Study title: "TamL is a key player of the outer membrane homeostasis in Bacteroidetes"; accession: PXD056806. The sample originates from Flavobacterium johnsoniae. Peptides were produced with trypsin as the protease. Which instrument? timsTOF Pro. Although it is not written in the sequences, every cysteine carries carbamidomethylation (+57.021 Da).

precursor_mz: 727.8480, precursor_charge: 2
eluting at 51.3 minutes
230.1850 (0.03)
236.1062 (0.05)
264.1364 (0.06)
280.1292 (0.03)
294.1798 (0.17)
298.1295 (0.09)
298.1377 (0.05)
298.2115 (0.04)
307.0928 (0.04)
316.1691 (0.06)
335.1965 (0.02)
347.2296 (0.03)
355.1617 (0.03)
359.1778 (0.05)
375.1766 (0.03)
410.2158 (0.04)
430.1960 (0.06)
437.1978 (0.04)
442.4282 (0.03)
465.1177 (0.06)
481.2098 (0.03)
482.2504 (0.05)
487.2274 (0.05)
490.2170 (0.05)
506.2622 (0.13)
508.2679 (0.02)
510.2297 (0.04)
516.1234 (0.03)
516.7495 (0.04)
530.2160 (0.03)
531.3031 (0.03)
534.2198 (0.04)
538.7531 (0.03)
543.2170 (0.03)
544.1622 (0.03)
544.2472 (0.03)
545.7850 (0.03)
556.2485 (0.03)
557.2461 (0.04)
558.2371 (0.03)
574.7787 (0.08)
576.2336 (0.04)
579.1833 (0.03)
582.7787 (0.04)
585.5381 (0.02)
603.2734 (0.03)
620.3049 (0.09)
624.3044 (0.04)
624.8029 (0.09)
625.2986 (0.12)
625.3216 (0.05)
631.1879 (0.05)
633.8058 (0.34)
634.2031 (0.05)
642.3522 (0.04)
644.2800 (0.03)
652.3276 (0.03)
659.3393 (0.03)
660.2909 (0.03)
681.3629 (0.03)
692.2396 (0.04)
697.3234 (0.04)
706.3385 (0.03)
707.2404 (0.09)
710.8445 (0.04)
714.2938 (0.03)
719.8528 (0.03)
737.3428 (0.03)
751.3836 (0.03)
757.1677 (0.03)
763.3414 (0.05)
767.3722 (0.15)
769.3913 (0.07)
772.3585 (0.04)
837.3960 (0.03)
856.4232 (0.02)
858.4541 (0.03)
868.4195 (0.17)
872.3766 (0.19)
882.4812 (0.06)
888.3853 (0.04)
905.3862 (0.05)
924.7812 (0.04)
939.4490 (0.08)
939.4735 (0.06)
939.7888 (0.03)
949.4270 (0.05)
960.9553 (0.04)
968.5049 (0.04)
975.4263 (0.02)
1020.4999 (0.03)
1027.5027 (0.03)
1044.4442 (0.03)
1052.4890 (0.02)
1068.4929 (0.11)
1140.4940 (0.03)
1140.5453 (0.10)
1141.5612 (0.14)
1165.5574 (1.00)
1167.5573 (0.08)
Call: TSTPEATFNPN(deam)FK 98%
Backbone bonds with an ion: 9 of 12
Protein match: Porin (SAMN05444388_101124, A0A1M5FVJ1)
Location: 331-343
Protein's organism: Flavobacterium johnsoniae
Residues whose order the peaks leave open: T1-S2, P10-N11, F12-K13
Peak assignments: 294.1798 y2+; 506.2622 y4+; 620.3049 y5+; 767.3722 y6+; 868.4195 y7+; 939.4490 y8+; 1068.4929 y9+; 1165.5574 y10+; 633.8058 y11++; 949.4270 b9+; 603.2734 y5-NH3+; 624.8029 y11-H2O++; 625.2986 y11-NH3++; 280.1292 internal PEA-H2O; 298.1377 internal PEA